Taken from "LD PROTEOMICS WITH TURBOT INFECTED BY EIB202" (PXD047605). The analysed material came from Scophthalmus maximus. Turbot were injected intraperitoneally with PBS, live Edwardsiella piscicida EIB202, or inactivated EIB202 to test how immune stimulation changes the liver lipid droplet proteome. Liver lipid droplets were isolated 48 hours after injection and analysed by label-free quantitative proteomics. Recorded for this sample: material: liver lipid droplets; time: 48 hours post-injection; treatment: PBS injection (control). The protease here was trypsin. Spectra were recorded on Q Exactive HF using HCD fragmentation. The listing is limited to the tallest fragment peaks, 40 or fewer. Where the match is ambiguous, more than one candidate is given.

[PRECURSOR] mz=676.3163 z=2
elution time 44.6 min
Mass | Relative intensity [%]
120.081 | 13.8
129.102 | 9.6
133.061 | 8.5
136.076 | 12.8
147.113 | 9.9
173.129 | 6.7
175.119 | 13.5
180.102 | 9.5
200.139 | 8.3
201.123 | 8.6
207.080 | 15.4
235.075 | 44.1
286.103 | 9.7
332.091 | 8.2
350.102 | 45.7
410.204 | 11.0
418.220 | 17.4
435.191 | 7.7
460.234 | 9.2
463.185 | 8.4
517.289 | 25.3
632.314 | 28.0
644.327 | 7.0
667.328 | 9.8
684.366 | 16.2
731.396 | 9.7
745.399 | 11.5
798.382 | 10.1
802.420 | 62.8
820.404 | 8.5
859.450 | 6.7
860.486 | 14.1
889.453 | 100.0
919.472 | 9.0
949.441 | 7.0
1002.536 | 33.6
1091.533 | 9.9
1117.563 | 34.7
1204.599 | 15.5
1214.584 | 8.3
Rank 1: M[+15.9949]SDLSGLDVGWR (99%)
Modified residues: oxidation on M1; Error: -4.3 ppm; Backbone bonds with an ion: 10 of 11; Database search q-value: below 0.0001; Residues whose order the peaks leave open: G10-W11
Peaks accounted for: y8 at 889.45 | y7 at 802.42 | b3 at 350.10 | b2 at 235.08 | y10 at 1117.56 | y9 at 1002.54 | y5 at 632.31 | y4 at 517.29 | y3 at 418.22 | y11 at 1204.60 | a2 at 207.08 | y1 at 175.12 | y6 at 745.40 | b3-CH4SO at 286.10 | internal LS at 201.12 | b4 at 463.19 | b3-H2O at 332.09 | a4 at 435.19 | internal LS-CO at 173.13